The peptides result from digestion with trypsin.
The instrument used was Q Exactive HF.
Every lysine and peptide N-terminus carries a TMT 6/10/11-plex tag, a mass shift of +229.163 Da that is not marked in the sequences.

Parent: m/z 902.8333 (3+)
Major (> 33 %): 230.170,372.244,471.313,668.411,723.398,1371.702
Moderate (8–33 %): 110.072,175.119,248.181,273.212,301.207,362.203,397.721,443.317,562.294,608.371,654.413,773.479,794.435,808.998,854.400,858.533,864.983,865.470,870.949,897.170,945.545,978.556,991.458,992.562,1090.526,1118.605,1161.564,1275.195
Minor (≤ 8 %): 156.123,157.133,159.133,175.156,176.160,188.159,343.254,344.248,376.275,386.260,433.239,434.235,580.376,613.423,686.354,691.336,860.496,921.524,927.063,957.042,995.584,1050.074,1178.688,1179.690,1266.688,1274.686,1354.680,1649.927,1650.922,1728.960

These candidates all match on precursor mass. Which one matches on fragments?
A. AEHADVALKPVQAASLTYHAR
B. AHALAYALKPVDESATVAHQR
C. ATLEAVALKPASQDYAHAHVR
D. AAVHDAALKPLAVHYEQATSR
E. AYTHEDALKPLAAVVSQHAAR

AAVHDAALKPLAVHYEQATSR, listed as D.

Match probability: 0.99
Identified fragments:
230.170,tag ion
1371.702,y12
668.411,b9^2
372.244,b2
723.398,b5
471.313,b3
991.458,y8
301.207,b1
865.470,b7
175.119,y1
110.072,H immonium
562.294,y5
992.562,y16^2
808.998,b12^2
794.435,b6
854.400,y7
858.533,b13^2
978.556,b8
1161.564,y10
1090.526,y9
608.371,b4
273.212,a1
1118.605,y18^2
443.317,a3
864.983,y13^2
362.203,b5^2
897.170,p-NH3^3
397.721,b6^2
773.479,b11^2
344.248,a2
613.423,internal AALK
691.336,y6
433.239,b7^2
1728.960,y13
1354.680,y12-NH3
921.524,y14^2
1050.074,y17^2
927.063,b14^2
957.042,y15^2
434.235,y4
580.376,a4
686.354,y12^2